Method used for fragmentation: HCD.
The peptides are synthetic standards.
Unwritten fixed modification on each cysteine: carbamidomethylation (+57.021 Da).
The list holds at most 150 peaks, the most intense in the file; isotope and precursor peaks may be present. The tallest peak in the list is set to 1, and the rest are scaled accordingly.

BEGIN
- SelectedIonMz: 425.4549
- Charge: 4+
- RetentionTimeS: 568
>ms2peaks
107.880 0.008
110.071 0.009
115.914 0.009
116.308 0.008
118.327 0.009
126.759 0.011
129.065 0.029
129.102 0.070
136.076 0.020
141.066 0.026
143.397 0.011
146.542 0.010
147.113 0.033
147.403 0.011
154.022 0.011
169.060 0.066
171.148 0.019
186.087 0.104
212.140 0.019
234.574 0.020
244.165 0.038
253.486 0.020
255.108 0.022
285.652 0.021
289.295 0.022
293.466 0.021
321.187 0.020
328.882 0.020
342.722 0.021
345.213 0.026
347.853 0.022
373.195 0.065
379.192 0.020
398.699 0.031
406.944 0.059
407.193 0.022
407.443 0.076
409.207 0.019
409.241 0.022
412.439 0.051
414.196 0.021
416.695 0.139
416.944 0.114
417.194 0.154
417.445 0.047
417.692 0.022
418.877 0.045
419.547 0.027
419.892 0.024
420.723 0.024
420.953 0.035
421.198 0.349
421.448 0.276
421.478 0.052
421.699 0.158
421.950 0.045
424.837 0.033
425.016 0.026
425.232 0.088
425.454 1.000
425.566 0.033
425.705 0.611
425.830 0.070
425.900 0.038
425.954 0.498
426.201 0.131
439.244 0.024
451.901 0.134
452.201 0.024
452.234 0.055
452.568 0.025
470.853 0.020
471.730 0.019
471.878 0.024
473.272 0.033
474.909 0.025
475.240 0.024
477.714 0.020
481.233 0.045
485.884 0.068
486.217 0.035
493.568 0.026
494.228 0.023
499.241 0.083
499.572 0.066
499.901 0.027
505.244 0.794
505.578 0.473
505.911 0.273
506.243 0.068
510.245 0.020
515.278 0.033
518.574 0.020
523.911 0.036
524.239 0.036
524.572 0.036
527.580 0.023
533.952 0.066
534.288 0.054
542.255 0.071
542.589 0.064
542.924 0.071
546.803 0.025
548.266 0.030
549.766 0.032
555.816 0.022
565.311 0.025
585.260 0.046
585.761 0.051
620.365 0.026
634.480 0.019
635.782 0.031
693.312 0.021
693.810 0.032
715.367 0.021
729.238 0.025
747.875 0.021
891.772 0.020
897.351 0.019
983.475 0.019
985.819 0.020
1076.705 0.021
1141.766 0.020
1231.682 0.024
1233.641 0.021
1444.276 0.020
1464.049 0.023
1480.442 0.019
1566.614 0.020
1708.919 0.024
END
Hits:
- GQCVRHSEERDTPK - high, 99%
Modifications: only the fixed ones | Error: +0.1 ppm | Intensity explained: 64% | Bond coverage: 9 of 13 | Residues whose order the peaks leave open: G1-Q2, S7-E8, E9-D11
Labelled peaks:
110.07,imm(H)
129.10,y1-H2O
147.11,y1
169.06,b2-NH3
186.09,b2
244.17,y2
345.21,y3
373.20,y6^2+
418.88,y10^3+
420.95,precursor-H2O^4+
421.20,precursor-NH3^4+
421.45,precursor-NH3^4+ isotope
421.70,precursor-NH3^4+ 2nd isotope
421.95,precursor-NH3^4+ 3rd isotope
425.45,precursor^4+
425.71,precursor^4+ isotope
425.95,precursor^4+ 2nd isotope
426.20,precursor^4+ 3rd isotope
451.90,y11^3+
452.20,b11^3+
452.23,y11^3+ isotope
452.57,y11^3+ 2nd isotope
477.71,b8^2+
481.23,y8^2+
485.88,b12^3+
486.22,b12^3+ isotope
505.24,y12^3+
505.58,y12^3+ isotope
505.91,y12^3+ 2nd isotope
506.24,y12^3+ 3rd isotope
510.25,int(RHSE)
549.77,y9^2+